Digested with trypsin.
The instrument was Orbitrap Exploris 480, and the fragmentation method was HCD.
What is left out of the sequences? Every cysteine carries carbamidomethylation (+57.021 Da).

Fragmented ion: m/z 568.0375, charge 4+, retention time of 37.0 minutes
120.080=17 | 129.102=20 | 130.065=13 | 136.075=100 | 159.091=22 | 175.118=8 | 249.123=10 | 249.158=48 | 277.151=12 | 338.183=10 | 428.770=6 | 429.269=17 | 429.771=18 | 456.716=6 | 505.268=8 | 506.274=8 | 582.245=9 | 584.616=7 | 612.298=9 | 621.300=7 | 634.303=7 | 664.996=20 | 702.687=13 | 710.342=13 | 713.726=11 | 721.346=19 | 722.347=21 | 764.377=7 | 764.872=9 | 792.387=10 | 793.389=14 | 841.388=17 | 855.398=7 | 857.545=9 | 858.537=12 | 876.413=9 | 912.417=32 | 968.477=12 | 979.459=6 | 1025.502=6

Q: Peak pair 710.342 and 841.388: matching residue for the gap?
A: The difference is 131.046, which corresponds to methionine (M), residue mass 131.040.

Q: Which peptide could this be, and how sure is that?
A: YLLQSHSTSNLIAMKDEYR
Certainty: 0.99

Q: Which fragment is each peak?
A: 175.118 [y(1) +R], 338.183 [y(2) +Y], 582.245 [y(4) +DE], 710.342 [y(5) +K], 841.388 [y(6) +M], 912.417 [y(7) +A], 456.716 [y(7)++], 1025.502 [y(8) +I], 764.377 [y(13)++], 876.413 [y(15)++ +SH], 584.616 [y(15)+++], 664.996 [y(17)+++ +LQ], 702.687 [y(18)+++ +L], 277.151 [b(2) +YL], 249.158 [a(2)], 136.075 [immonium Y], 764.872 [y(13)++ isotope]

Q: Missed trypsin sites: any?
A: 1, on the C-terminal side of K15.

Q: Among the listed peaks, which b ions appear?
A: b2.

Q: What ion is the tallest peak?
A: m/z: 136.075 | Ion: immonium Y | Description: the immonium ion of tyrosine